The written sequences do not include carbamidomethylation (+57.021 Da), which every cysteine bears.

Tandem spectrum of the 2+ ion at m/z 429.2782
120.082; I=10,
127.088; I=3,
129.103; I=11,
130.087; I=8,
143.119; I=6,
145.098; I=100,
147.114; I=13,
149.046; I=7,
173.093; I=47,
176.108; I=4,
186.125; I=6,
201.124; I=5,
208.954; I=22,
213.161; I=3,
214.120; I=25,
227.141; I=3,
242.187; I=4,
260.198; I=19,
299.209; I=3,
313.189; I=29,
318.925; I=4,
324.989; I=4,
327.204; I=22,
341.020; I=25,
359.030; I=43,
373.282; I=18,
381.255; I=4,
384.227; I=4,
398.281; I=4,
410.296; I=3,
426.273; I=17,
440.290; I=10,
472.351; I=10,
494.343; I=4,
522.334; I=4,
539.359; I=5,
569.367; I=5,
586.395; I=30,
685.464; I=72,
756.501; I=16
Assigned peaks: 147.114 (y1), 260.198 (y2), 373.282 (y3), 472.351 (y4), 586.395 (y5), 685.464 (y6), 756.501 (y7), 173.093 (b2), 129.103 (y1-H2O), 130.087 (y1-NH3), 242.187 (y2-H2O), 569.367 (y5-NH3), 145.098 (a2), 186.125 (int. VN-CO), 213.161 (int. VL), 214.120 (int. VN), 313.189 (int. VNV), 327.204 (int. NVL), 384.227 (int. AVNV), 426.273 (int. VNVL), 440.290 (int. NVLL)
Peptide candidates:
1. TAVNVLLK (secure, 99%)
Modifications: none
Mass error: +4.2 ppm
Bond coverage: 7 of 7
Observed mass: 856.542 Da

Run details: The sample material stems from Homo sapiens. Cleavage enzyme: trypsin. These are HCD spectra.